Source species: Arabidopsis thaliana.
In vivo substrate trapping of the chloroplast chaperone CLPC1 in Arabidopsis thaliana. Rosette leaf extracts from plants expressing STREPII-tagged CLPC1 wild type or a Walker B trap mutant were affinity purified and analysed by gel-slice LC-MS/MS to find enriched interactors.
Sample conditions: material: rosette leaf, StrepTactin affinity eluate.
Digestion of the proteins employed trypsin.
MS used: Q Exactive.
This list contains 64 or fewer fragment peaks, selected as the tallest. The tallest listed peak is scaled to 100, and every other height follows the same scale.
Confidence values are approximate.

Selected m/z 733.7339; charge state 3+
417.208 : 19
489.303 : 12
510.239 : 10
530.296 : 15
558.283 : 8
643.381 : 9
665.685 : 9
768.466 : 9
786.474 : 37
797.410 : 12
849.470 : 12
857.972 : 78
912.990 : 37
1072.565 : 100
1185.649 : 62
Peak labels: y4 (489.303), y7 +PSI (786.474), y10 +GDN (1072.565), y11 +L (1185.649), y16(2+) (857.972), y7-H2O (768.466), y17-H2O(2+) (912.990), internal PFTAL (530.296), internal PFTALL (643.381)
Best candidate: GLWQPFTALLGDNPSIDVKK
Assignment confidence: probable, 90%
Modified residues: none; Monoisotopic mass: 2198.1736 Da; Precursor error: +2.9 ppm; Cleavages seen: 5 of 19; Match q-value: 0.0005